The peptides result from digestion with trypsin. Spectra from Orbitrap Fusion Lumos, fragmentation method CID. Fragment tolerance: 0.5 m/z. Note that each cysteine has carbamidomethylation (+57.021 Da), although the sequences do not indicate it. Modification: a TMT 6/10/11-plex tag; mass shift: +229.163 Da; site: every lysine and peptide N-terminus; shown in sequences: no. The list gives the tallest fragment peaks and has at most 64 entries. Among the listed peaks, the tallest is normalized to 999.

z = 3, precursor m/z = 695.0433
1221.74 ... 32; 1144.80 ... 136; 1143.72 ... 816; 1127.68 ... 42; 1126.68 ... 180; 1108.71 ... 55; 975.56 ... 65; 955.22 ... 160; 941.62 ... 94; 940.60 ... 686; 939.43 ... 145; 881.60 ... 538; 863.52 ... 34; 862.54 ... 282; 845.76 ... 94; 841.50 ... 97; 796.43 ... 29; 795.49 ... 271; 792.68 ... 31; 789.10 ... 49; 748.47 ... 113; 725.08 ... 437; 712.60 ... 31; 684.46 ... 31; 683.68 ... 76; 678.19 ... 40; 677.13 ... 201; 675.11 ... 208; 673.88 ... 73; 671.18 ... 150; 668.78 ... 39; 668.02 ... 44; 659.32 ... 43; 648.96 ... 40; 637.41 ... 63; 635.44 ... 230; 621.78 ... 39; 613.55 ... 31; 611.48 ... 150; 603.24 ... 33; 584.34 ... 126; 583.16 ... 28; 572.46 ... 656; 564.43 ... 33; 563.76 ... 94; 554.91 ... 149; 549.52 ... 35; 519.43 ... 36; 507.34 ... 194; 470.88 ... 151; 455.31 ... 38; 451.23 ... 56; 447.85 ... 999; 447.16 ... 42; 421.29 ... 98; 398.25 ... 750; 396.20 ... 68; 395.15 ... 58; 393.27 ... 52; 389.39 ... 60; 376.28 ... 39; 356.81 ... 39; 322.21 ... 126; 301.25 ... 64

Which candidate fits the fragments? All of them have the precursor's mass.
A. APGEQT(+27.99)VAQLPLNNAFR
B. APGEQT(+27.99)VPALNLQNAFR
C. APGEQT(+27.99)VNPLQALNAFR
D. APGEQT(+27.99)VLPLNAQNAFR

It's B: APGEQT(+27.99)VPALNLQNAFR.

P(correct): 0.90
Peak identities:
301.25,b(1)+
322.21,y(2)+
376.28,y(3)-NH3+
393.27,y(3)+
398.25,b(2)+
421.29,b(6)++
455.31,b(3)+
470.88,b(7)++
507.34,y(4)+
519.43,b(8)++
554.91,b(9)++
572.46,y(10)++
584.34,b(4)+
611.48,b(10)++
635.44,y(5)+
712.60,b(5)+
725.08,b(12)++
748.47,y(6)+
789.10,b(13)++
841.50,b(6)+
862.54,y(7)+
863.52,y(7)+ isotope
881.60,b(15)++
940.60,b(7)+
941.62,b(7)+ isotope
955.22,b(16)++
975.56,y(8)+
1108.71,b(9)+
1126.68,y(10)-NH3+
1127.68,y(10)-NH3+ isotope
1143.72,y(10)+
1144.80,y(10)+ isotope
1221.74,b(10)+